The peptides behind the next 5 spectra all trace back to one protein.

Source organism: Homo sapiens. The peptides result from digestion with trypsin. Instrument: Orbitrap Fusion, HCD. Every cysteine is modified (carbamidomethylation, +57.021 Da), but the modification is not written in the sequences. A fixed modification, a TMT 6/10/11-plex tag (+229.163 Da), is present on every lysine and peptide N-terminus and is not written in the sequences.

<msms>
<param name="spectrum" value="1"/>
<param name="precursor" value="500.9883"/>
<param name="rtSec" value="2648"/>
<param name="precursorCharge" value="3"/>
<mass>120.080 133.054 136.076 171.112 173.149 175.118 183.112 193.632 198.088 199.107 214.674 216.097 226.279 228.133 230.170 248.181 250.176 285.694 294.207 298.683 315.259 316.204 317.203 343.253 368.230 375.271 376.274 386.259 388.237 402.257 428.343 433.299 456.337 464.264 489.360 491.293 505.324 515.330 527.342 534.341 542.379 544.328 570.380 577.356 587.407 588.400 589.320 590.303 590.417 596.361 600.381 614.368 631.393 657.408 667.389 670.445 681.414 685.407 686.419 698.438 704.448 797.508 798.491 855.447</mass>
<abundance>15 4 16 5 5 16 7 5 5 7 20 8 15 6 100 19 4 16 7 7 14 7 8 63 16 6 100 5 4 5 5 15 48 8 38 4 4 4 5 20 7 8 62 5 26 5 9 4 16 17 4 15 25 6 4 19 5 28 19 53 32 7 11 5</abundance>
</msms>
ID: LINQVNTIK (prob. 99%)
Assigned peaks: internal-NT-H2O = 198.088, internal-NT = 216.097, internal-IN = 228.133, whole tag = 230.170, a(1) = 315.259, b(1) = 343.253, y(1) = 376.274, a(2) = 428.343, b(2) = 456.337, y(2) = 489.360, a(3) = 542.379, b(3) = 570.380, a(4) = 670.445, b(4)-NH3 = 681.414, b(4) = 698.438, y(4) = 704.448, b(5) = 797.508

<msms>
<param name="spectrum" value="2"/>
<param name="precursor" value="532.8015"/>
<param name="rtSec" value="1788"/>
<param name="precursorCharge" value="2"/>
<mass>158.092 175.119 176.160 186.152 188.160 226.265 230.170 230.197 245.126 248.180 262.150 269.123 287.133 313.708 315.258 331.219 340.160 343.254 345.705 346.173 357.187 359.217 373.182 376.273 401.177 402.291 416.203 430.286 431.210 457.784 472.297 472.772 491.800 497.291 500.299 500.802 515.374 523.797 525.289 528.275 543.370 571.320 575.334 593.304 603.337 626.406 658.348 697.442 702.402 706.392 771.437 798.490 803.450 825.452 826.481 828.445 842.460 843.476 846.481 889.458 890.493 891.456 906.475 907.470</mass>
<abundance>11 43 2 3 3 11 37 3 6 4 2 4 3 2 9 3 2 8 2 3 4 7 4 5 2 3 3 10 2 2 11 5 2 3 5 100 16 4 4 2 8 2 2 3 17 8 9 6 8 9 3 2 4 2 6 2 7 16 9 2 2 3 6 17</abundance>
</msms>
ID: ELMVTSR (prob. 90%)
Assigned peaks: y(1)-NH3 = 158.092, y(1) = 175.119, whole tag = 230.170, y(2)-NH3 = 245.126, y(2) = 262.150, a(1) = 331.219, y(3)-NH3 = 346.173, b(1) = 359.217, b(2) = 472.297, p-H2O++ = 523.797, a(3) = 575.334, y(5) = 593.304, b(3) = 603.337, b(4) = 702.402, y(6) = 706.392, b(5) = 803.450, b(6) = 890.493

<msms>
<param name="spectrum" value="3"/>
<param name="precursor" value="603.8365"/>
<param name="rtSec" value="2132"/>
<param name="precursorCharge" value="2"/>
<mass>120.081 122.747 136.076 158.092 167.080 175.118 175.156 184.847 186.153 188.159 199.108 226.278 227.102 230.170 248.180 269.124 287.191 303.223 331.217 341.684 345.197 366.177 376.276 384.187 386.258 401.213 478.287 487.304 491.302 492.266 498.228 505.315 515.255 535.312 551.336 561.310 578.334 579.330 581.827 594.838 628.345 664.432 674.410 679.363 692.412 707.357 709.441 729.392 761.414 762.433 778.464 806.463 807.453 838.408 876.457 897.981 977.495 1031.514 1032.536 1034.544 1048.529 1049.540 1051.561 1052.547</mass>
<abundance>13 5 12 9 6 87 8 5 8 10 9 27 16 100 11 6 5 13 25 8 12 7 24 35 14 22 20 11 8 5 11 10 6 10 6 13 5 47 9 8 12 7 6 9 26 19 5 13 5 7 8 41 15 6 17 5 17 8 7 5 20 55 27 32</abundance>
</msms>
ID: TFTINPER (prob. 99%)
Assigned peaks: imm(F) = 120.081, y(1)-NH3 = 158.092, y(1) = 175.118, internal-PE-CO = 199.108, internal-PE = 227.102, whole tag = 230.170, a(1) = 303.223, b(1) = 331.217, y(3)-NH3 = 384.187, y(3) = 401.213, b(2) = 478.287, y(4)-NH3 = 498.228, y(4) = 515.255, a(3) = 551.336, b(3) = 579.330, p-H2O++ = 594.838, y(5) = 628.345, b(4)-H2O = 674.410, b(4) = 692.412, y(6) = 729.392, a(5) = 778.464, b(5) = 806.463, y(7) = 876.457, b(7) = 1032.536

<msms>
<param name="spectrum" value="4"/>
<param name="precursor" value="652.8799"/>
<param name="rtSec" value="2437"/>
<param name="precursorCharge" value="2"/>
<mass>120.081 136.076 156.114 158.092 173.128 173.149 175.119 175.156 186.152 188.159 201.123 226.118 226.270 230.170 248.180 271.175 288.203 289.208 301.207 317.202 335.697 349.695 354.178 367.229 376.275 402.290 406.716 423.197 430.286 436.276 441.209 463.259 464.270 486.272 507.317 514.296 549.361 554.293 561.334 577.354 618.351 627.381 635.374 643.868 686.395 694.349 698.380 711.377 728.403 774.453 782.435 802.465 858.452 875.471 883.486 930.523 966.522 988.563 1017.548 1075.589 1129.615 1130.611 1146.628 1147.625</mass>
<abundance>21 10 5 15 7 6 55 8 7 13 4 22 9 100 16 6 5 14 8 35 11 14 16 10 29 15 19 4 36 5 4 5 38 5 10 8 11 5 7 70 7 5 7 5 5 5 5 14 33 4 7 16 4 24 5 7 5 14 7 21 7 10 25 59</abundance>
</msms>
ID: SIFPQQSLR (prob. 99%)
Assigned peaks: imm(F) = 120.081, y(1)-NH3 = 158.092, internal-SL-CO = 173.128, y(1) = 175.119, internal-SL = 201.123, internal-PQ = 226.118, whole tag = 230.170, y(2)-NH3 = 271.175, y(2) = 288.203, a(1) = 289.208, b(1) = 317.202, internal-PQQ = 354.178, a(2) = 402.290, b(2) = 430.286, internal-PQQS = 441.209, internal-IFPQ = 486.272, a(3) = 549.361, internal-PQQSL = 554.293, b(3) = 577.354, p-H2O++ = 643.868, y(6)-NH3 = 711.377, y(6) = 728.403, b(5) = 802.465, y(7)-NH3 = 858.452, y(7) = 875.471, b(6) = 930.523, y(8) = 988.563, b(7) = 1017.548

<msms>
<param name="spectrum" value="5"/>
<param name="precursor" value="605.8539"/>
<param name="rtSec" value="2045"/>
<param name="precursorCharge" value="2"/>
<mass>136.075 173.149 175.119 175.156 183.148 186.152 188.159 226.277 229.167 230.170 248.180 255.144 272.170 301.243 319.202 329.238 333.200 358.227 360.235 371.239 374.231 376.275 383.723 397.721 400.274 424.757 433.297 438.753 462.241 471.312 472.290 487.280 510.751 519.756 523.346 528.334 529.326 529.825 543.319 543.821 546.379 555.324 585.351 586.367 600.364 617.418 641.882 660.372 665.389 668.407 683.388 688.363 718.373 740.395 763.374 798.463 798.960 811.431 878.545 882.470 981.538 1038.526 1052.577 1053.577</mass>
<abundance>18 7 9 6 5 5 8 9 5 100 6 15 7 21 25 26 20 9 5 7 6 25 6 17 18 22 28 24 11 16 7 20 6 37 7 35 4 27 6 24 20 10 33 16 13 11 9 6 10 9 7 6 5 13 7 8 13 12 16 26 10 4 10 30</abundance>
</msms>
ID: VAAGCFK (prob. 99%)
Assigned peaks: whole tag = 230.170, a(1) = 301.243, b(1) = 329.238, y(1) = 376.275, b(2) = 400.274, b(3) = 471.312, y(2) = 523.346, b(4) = 528.334, a(5) = 660.372, b(5) = 688.363, y(4) = 740.395, y(5) = 811.431, y(6) = 882.470

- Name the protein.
  Protein furry homolog-like (FRYL, O94915).